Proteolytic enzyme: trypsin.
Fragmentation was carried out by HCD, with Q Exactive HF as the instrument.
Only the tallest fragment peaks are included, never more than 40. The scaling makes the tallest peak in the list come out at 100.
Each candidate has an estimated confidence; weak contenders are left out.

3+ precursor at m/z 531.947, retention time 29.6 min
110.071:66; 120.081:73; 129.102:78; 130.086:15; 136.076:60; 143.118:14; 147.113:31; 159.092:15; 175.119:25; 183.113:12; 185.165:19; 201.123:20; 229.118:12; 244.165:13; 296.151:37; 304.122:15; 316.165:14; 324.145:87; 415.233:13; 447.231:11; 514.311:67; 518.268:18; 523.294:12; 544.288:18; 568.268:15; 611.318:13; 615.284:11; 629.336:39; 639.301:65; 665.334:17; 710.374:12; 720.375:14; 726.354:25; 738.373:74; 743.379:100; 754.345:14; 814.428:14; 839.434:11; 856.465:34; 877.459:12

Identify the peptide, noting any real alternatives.
HWPFAVINDGGRPK
Probability correct: 99%

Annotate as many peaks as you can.
110.071,immonium H
120.081,immonium F
129.102,y1-H2O+
130.086,y1-NH3+
147.113,y1+
159.092,immonium W
244.165,y2+
296.151,a2+
316.165,internal PFA
324.145,b2+
415.233,internal PFAV
514.311,y5+
568.268,b4+
629.336,y6+
639.301,b5+
710.374,a6+
726.354,y7-NH3+
738.373,b6+
743.379,y7+
839.434,y8-NH3+
856.465,y8+

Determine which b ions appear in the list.
b2, b4, b5 and b6.

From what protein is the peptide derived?
Heat shock protein 70 (pdam_00013964, A0A3M6TBQ2, Pocillopora damicornis), residues 56 to 69 (not unique: other genes encoding it, 2).